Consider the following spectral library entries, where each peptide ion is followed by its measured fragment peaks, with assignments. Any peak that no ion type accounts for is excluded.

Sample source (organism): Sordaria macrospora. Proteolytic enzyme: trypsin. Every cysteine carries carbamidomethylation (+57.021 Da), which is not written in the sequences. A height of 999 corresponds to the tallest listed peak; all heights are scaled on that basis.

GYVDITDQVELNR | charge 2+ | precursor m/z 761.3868
1) 136.075, 394 <immonium Y>
2) 175.118, 267 <y1>
3) 193.097, 415 <a2>
4) 221.091, 545 <b2>
5) 402.249, 104 <y3>
6) 435.186, 258 <b4>
7) 531.285, 280 <y4>
8) 630.353, 175 <y5>
9) 758.409, 256 <y6>
10) 873.441, 429 <y7>
11) 974.486, 999 <y8>
12) 1087.553, 251 <y9>
13) 1202.608, 542 <y10>
Certainty: 90%

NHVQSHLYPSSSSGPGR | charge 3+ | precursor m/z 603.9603
1) 136.076, 83 <immonium Y>
2) 157.097, 18 <internal PS-CO>
3) 175.119, 17 <y1>
4) 185.093, 19 <internal PS>
5) 235.083, 58 <b2-NH3>
6) 252.109, 107 <b2>
7) 351.177, 26 <b3>
8) 386.212, 29 <y4>
9) 473.245, 32 <y5>
10) 479.236, 22 <b4>
11) 560.278, 52 <y6>
12) 566.267, 53 <b5>
13) 647.310, 136 <y7>
14) 675.327, 141 <a6>
15) 685.314, 91 <b6-H2O>
16) 686.304, 59 <b6-NH3>
17) 703.327, 409 <b6>
18) 734.345, 187 <y8>
19) 799.378, 11 <b7-NH3>
20) 813.381, 52 <y9-H2O>
21) 816.416, 247 <b7>
22) 831.396, 999 <y9>
23) 994.457, 202 <y10>
24) 1107.537, 49 <y11>
Certainty: 99%

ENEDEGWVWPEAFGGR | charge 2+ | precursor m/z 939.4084
1) 159.092, 42 <immonium W>
2) 175.118, 25 <y1>
3) 226.082, 66 <b2-H2O>
4) 227.066, 28 <b2-NH3>
5) 232.140, 14 <y2>
6) 244.090, 58 <b2>
7) 245.076, 49 <internal ED>
8) 289.162, 80 <y3>
9) 298.141, 18 <internal PEA>
10) 302.098, 43 <internal DEG>
11) 355.126, 56 <b3-H2O>
12) 356.110, 17 <b3-NH3>
13) 374.122, 14 <internal EDE>
14) 436.231, 77 <y4>
15) 470.152, 62 <b4-H2O>
16) 471.138, 11 <b4-NH3>
17) 488.163, 39 <b4>
18) 507.268, 126 <y5>
19) 599.200, 51 <b5-H2O>
20) 617.213, 29 <b5>
21) 636.313, 38 <y6>
22) 656.219, 64 <b6-H2O>
23) 674.226, 23 <b6>
24) 715.349, 16 <y7-H2O>
25) 716.336, 32 <y7-NH3>
26) 733.363, 933 <y7>
27) 832.310, 23 <a7>
28) 842.296, 54 <b7-H2O>
29) 843.280, 38 <b7-NH3>
30) 860.304, 50 <b7>
31) 901.430, 30 <y8-H2O>
32) 902.418, 35 <y8-NH3>
33) 919.443, 999 <y8>
34) 941.360, 45 <b8-H2O>
35) 959.377, 55 <b8>
36) 1018.512, 592 <y9>
37) 1127.448, 21 <b9-H2O>
38) 1128.421, 11 <b9-NH3>
39) 1145.456, 25 <b9>
40) 1204.594, 164 <y10>
41) 1261.613, 375 <y11>
42) 1390.645, 104 <y12>
43) 1505.675, 80 <y13>
44) 1634.713, 26 <y14>
Certainty: 99%

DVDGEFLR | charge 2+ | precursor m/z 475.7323
1) 72.081, 144 <immonium V>
2) 84.045, 22 <immonium E-H2O>
3) 86.097, 180 <immonium L/I>
4) 88.040, 38 <a1>
5) 102.055, 12 <immonium E>
6) 120.080, 66 <immonium F>
7) 158.092, 19 <y1-NH3>
8) 175.119, 106 <y1>
9) 187.107, 999 <a2>
10) 215.102, 137 <b2>
11) 271.176, 27 <y2-NH3>
12) 288.202, 43 <y2>
13) 302.097, 29 <internal DGE>
14) 418.242, 15 <y3-NH3>
15) 435.271, 89 <y3>
16) 449.164, 17 <internal DGEF>
17) 564.317, 28 <y4>
18) 621.334, 280 <y5>
19) 718.351, 24 <y6-H2O>
20) 736.360, 554 <y6>
Certainty: 99%

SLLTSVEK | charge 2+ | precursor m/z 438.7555
1) 72.081, 131 <immonium V>
2) 84.081, 27 <immonium K-NH3>
3) 86.097, 415 <immonium L/I>
4) 102.055, 10 <immonium E>
5) 130.086, 12 <y1-NH3>
6) 147.113, 50 <y1>
7) 173.128, 999 <a2>
8) 187.144, 11 <internal LT-CO>
9) 197.128, 19 <internal LT-H2O>
10) 201.123, 261 <b2>
11) 215.139, 65 <internal LT>
12) 258.144, 56 <y2-H2O>
13) 270.144, 21 <internal TSV-H2O>
14) 276.155, 89 <y2>
15) 288.157, 10 <internal TSV>
16) 375.223, 38 <y3>
17) 401.237, 11 <internal LTSV>
18) 417.197, 19 <internal TSVE>
19) 462.257, 100 <y4>
20) 563.304, 193 <y5>
21) 658.372, 43 <y6-H2O>
22) 676.384, 355 <y6>
23) 730.404, 15 <b7>
Certainty: 99%

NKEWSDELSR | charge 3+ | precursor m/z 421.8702
1) 88.038, 201 <immonium D>
2) 102.055, 286 <immonium E>
3) 175.119, 385 <y1>
4) 185.055, 74 <internal SD-H2O>
5) 203.066, 97 <internal SD>
6) 217.082, 92 <internal DE-CO>
7) 226.119, 111 <b2-NH3>
8) 243.145, 136 <b2>
9) 245.076, 104 <internal DE>
10) 245.124, 151 <y2-NH3>
11) 262.151, 999 <y2>
12) 354.176, 90 <b3-H2O>
13) 355.161, 51 <b3-NH3>
14) 357.223, 64 <y3-H2O>
15) 358.207, 58 <y3-NH3>
16) 372.190, 136 <b3>
17) 375.234, 907 <y3>
18) 486.267, 333 <y4-H2O>
19) 504.277, 708 <y4>
20) 541.242, 63 <b4-NH3>
21) 558.263, 97 <b4>
22) 601.296, 84 <y5-H2O>
23) 619.302, 701 <y5>
24) 688.325, 78 <y6-H2O>
25) 706.338, 136 <y6>
26) 760.323, 85 <b6>
27) 892.410, 86 <y7>
Certainty: 99%